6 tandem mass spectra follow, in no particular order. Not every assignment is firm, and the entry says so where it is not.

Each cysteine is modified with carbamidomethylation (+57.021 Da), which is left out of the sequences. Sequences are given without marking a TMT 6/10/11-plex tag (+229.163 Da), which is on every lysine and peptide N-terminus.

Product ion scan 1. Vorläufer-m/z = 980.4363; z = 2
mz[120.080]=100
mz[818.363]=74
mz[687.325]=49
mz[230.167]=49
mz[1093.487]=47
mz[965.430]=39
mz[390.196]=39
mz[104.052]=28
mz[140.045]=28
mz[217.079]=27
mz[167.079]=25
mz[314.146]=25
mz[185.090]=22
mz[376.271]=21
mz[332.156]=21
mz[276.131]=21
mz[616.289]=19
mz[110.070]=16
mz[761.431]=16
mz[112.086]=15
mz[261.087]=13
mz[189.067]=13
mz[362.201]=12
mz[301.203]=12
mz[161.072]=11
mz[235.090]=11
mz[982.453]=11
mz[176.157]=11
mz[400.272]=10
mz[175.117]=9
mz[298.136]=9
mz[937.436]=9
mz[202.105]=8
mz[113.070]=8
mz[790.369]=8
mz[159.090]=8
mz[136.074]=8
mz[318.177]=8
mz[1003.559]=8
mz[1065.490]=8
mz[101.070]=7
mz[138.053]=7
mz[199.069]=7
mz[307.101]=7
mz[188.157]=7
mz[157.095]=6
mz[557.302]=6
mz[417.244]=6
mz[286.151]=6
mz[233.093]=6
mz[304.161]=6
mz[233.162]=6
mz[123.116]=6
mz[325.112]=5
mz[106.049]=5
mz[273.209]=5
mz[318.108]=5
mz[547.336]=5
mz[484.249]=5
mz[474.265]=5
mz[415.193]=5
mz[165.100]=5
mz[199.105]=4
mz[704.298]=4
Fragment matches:
mz,ion
101.070,Q immonium
104.052,M immonium
106.049,y1
120.080,F immonium
157.095,PS-CO internal
161.072,GM-CO internal
167.079,PS-H2O internal
185.090,PS internal
189.067,GM internal
217.079,y2-H2O
230.167,intact tag
233.093,ME-CO internal
235.090,y2
261.087,ME internal
276.131,FQ internal
298.136,PEA internal
314.146,PSF-H2O internal
318.108,GME internal
318.177,FLG internal
332.156,PSF internal
362.201,a1
390.196,b1
616.289,b3
687.325,b4
704.298,PEAMFQ internal
790.369,a5
818.363,b5
937.436,a6
965.430,b6
1065.490,a7
1093.487,b7
ID: CPEAMFQPSFLGMES (confidence 0.90)
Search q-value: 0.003
Precursor neutral mass: 1958.858 Da
Residues the ladder does not order: P2-E3, P8-M13

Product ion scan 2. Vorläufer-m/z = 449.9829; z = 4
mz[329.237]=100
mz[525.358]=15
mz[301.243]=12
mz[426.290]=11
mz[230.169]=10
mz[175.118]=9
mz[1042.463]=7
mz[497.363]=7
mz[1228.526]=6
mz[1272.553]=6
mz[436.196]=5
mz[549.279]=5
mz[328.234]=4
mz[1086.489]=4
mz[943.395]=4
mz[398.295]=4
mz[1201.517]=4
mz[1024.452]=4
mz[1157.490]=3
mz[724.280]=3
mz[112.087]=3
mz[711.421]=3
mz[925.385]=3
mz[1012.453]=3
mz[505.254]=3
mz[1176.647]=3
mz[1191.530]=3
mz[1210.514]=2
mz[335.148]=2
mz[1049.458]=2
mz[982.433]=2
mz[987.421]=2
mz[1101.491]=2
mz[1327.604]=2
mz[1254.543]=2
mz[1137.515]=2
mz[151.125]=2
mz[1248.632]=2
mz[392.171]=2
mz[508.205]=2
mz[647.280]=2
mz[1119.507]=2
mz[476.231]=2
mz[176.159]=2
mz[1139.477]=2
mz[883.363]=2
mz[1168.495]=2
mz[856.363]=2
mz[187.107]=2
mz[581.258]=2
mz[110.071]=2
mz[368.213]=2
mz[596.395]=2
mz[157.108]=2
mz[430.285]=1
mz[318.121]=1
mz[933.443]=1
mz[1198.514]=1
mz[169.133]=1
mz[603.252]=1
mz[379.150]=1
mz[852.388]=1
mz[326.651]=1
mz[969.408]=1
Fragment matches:
mz,ion
112.087,R-NH3 immonium
157.108,y1-H2O
175.118,y1
187.107,VS internal
230.169,intact tag
301.243,a1
318.121,y2-NH3
329.237,b1
335.148,y2
398.295,a2
426.290,b2
436.196,y3
497.363,a3
525.358,b3
549.279,y4
596.395,b4
711.421,b5
883.363,y7-NH3
969.408,y8-H2O
987.421,y8
1086.489,y9
1201.517,y10
1248.632,b10
1254.543,y11-H2O
1272.553,y11
ID: VPVADVSVVDLTCR, carrying a calcium ion in place of two protons (+37.947 Da) at an undetermined site (confidence 0.90)
Source protein: Glyceraldehyde-3-phosphate dehydrogenase (NEMVEDRAFT_v1g243086, A7S5Y2)
Location: 233-246
Protein's organism: Nematostella vectensis
Precursor neutral mass: 1795.902 Da

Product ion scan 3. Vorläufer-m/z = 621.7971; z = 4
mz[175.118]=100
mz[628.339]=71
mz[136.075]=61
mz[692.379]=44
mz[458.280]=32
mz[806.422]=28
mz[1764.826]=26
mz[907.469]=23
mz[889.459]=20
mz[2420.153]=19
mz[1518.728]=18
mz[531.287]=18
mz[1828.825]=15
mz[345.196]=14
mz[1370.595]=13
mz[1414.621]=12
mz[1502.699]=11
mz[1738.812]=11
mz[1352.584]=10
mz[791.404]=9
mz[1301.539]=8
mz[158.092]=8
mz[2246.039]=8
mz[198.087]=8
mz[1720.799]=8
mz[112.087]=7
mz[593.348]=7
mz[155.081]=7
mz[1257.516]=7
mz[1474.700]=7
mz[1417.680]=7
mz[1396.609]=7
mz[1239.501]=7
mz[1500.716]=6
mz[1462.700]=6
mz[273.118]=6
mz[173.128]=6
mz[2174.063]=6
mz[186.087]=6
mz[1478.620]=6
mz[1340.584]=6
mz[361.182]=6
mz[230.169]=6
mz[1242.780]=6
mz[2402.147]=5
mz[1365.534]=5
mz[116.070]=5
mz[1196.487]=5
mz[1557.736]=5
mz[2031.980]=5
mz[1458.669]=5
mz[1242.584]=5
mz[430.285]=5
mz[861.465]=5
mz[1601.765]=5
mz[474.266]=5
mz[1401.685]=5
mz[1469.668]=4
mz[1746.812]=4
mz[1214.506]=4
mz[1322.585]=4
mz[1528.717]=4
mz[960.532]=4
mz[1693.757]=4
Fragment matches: -
ID: no reliable match
Precursor neutral mass: 2483.159 Da

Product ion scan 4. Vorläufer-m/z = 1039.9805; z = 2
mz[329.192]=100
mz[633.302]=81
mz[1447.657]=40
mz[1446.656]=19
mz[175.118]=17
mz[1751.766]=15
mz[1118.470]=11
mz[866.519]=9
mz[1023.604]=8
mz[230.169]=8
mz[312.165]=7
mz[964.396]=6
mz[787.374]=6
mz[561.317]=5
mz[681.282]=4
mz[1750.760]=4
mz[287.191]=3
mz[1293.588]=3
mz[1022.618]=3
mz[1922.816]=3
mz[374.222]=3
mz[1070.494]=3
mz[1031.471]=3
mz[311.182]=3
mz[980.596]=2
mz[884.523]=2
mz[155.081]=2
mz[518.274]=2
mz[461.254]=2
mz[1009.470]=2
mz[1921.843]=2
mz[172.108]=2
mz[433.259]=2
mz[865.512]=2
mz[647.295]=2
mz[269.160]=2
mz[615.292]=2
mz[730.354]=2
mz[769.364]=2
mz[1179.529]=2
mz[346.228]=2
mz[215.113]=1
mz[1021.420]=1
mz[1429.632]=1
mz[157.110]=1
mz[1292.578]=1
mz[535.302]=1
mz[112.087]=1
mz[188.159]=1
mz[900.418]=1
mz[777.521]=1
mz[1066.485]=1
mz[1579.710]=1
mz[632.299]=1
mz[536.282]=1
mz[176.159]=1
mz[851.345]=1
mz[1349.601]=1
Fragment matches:
mz,ion
112.087,R-NH3 immonium
155.081,PG internal
175.118,y1
215.113,y2-NH3
230.169,intact tag
287.191,b1
311.182,y3-H2O
312.165,y3-NH3
329.192,y3
346.228,a2
374.222,b2
433.259,a3
461.254,b3
518.274,b4
615.292,b5-H2O
633.302,b5
730.354,b6
769.364,b7-H2O
787.374,b7
900.418,b8
1009.470,y10
1031.471,p-NH3++
1066.485,y11
1070.494,b10
1179.529,y12
1292.578,y13
1349.601,y14
1429.632,y15-NH3
1446.656,y15
1750.760,b17
ID: GSSGDPGP[Oxidation]P[Oxidation]GP[Oxidation]P[Oxidation]GPQGDPGR (confidence 0.35) / GSSGDPGP[Oxidation]P[Oxidation]GPP[Oxidation]GP[Oxidation]QGDPGR (confidence 0.35) / something unlisted (confidence 0.30)
Localization is not certain.
Precursor neutral mass: 2077.946 Da

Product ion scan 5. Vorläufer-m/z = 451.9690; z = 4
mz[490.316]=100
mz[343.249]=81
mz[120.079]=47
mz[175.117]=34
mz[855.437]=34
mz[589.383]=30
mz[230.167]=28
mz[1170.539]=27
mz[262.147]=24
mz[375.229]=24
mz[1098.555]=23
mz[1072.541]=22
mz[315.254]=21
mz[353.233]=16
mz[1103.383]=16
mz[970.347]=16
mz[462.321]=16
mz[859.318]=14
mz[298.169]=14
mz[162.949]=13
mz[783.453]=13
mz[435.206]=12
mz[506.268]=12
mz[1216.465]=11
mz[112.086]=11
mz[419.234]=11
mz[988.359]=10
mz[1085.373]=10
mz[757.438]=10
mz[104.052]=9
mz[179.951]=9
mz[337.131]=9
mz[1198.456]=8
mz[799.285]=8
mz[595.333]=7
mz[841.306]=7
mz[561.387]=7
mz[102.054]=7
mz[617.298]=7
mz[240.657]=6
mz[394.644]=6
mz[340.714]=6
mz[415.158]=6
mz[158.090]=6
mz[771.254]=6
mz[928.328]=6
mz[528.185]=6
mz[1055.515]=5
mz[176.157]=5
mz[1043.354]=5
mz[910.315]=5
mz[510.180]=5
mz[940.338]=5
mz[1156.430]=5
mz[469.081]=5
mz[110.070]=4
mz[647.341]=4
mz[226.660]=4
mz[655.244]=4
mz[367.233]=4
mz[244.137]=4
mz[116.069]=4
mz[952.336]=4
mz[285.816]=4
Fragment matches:
mz,ion
102.054,E immonium
104.052,M immonium
112.086,R-NH3 immonium
120.079,F immonium
158.090,y1-NH3
175.117,y1
230.167,intact tag
244.137,y2-H2O
262.147,y2
315.254,a1
343.249,b1
375.229,y3
394.644,y6++
462.321,a2
469.081,DEAD[Cation:Ca] internal
490.316,b2
506.268,y4
561.387,a3
589.383,b3
617.298,y5-H2O
771.254,y6-NH3
841.306,y7-H2O
859.318,y7
970.347,y8-H2O
988.359,y8
1085.373,y9-H2O
1103.383,y9
1170.539,b8
1198.456,y10-H2O
1216.465,y10
ID: LFVLDEADEMLSR with a calcium ion in place of two protons (+37.947 Da) (unlocalised) (confidence 0.90)
Source protein: RNA helicase (NEMVEDRAFT_v1g236625, A7RTJ5)
Location: 184-196
Protein's organism: Nematostella vectensis
Precursor neutral mass: 1803.847 Da

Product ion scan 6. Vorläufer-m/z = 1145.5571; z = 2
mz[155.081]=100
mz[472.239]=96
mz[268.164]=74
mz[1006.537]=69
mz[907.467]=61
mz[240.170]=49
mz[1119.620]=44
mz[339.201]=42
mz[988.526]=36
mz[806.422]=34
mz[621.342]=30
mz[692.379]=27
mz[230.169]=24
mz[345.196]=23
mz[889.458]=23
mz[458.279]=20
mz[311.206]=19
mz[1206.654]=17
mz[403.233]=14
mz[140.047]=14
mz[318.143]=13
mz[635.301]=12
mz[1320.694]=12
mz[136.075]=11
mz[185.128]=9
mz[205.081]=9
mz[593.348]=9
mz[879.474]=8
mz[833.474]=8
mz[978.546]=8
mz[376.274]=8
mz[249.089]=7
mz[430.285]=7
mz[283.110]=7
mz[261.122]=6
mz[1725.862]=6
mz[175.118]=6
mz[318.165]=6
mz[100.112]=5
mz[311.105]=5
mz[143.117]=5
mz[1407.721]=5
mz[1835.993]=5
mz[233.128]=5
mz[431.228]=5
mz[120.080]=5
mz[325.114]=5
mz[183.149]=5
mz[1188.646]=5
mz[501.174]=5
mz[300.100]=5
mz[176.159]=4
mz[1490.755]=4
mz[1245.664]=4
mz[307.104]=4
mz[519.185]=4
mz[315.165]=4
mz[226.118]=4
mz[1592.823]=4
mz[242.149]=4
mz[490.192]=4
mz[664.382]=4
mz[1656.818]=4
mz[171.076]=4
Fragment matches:
mz,ion
136.075,Y immonium
155.081,PG internal
185.128,IA internal
205.081,y2
230.169,intact tag
233.128,YP-CO internal
242.149,GIA internal
249.089,TM[Oxidation] internal
261.122,YP internal
268.164,PGI internal
283.110,M[Oxidation]Y-CO internal
311.105,M[Oxidation]Y internal
315.165,NTV internal
318.143,YPG internal
318.165,y3
339.201,PGIA internal
345.196,b1
430.285,a2
431.228,YPGI internal
458.279,b2
472.239,y5
593.348,a3
621.342,b3
635.301,y6
664.382,a4
692.379,b4
806.422,b5
879.474,a6
889.458,b6-H2O
907.467,b6
978.546,a7
988.526,b7-H2O
1006.537,b7
1119.620,b8
1188.646,b9-H2O
1206.654,b9
1245.664,b10-H2O
1320.694,b11
1407.721,b12
1490.755,b13-H2O
ID: DLYANTVLSGGSTM[Oxidation]YPGIAD (confidence 0.99)
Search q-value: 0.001
Precursor neutral mass: 2289.100 Da
Residues the ladder does not order: T13-M14, P16-G17, A19-D20

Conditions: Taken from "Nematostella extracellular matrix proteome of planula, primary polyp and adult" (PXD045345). Biological source: Nematostella vectensis. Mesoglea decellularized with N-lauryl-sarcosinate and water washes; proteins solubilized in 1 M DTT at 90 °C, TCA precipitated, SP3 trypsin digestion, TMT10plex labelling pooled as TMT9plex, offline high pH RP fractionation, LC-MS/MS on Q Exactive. Proteolysis was carried out with trypsin. MS used: Q Exactive.